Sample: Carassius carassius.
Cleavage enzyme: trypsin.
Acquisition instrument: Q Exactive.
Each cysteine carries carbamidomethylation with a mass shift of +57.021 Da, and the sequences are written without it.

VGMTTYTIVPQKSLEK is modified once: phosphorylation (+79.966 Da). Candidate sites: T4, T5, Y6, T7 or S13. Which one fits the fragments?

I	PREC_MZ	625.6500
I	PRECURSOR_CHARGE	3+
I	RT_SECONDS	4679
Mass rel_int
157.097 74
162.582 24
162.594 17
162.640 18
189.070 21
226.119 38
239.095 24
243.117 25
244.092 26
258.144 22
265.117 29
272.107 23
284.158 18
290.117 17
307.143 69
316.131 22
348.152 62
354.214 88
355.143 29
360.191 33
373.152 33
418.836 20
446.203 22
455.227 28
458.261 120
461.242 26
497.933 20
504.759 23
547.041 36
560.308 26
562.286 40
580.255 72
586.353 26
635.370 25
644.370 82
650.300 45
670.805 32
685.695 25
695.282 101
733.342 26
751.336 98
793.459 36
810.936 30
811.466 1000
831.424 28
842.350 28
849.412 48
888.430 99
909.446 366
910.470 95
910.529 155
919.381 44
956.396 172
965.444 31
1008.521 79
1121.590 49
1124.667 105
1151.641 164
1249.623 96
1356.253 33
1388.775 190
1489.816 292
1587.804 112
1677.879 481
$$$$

Site assignment: S13 (VGMTTYTIVPQKS(ph)LEK). For y7 at 909.446, y8 at 1008.521 and y9 at 1121.590, S13 gives a match and placement on T7 gives none. Modification at S13 explains y7 at 909.446, y8 at 1008.521 and y9 at 1121.590; modification at Y6 does not. The modification must be on S13, not on T5, to fit y7 at 909.446, y8 at 1008.521 and y9 at 1121.590.

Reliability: 0.99
Fragment ions:
m/z 909.446: y7
m/z 455.227: y7++
m/z 1008.521: y8 +V
m/z 504.759: y8++
m/z 1121.590: y9 +I
m/z 1587.804: y13
m/z 888.430: y15++ +GM
m/z 157.097: b2 +VG
m/z 258.144: y2-H2O
m/z 458.261: y4-H3PO4
m/z 586.353: y5-H3PO4
m/z 811.466: y7-H3PO4
m/z 910.529: y8-H3PO4
m/z 1124.667: y10-H3PO4
m/z 644.370: y11-H3PO4++
m/z 1388.775: y12-H3PO4
m/z 1489.816: y13-H3PO4
m/z 810.936: y14-H3PO4++
m/z 1677.879: y15-H3PO4
m/z 849.412: b8-H2O
m/z 189.070: internal GM
m/z 226.119: internal PQ
m/z 265.117: internal TY
m/z 272.107: internal GMT-H2O
m/z 290.117: internal GMT
m/z 354.214: internal PQK